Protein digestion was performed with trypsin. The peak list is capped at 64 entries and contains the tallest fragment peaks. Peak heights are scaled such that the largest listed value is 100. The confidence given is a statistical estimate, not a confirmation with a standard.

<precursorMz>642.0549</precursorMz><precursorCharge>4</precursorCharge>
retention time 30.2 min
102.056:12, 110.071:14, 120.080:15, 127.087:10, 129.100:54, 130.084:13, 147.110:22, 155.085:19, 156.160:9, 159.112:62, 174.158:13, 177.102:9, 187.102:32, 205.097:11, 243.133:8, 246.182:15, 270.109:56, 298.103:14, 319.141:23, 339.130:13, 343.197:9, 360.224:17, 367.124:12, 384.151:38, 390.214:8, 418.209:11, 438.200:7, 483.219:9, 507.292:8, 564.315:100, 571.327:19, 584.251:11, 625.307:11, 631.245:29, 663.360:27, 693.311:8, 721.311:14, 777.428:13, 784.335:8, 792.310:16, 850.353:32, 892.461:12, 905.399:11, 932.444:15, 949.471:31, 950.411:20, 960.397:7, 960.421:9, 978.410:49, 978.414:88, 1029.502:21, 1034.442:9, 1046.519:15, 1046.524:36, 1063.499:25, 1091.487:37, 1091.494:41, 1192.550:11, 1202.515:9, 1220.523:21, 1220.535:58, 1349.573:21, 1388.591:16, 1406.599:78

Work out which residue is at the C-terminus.
The residue is lysine (K).

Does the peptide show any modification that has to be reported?
Nope.

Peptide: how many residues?
It contains 23 residues.

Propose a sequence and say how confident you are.
SVEMHHEQLEEGLPGDNVGFNVK (confident, 99%)

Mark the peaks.
102.06 immonium E; 110.07 immonium H; 120.08 immonium F; 130.08 y1-NH3; 147.11 y1; 159.11 a2; 177.10 internal-GF-CO; 205.10 internal-GF; 243.13 internal-LE; 246.18 y2; 270.11 internal-PGD; 319.14 internal-GFN; 343.20 y3-NH3; 360.22 y3; 384.15 internal-PGDN; 418.21 internal-NVGF; 483.22 internal-PGDNV; 507.29 y4; 564.32 y5; 584.25 b5; 693.31 a6; 721.31 b6; 777.43 y7; 850.35 b7; 892.46 y8; 932.44 y9-NH3; 949.47 y9; 950.41 a8; 960.40 b8-H2O; 978.41 b8; 1029.50 y10-NH3; 1046.52 y10; 1063.50 a9; 1091.49 b9; 1202.52 b10-H2O; 1220.54 b10; 1349.57 b11; 1388.59 b12-H2O; 1406.60 b12

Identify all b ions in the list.
b5, b6, b7, b8, b9, b10, b11 and b12.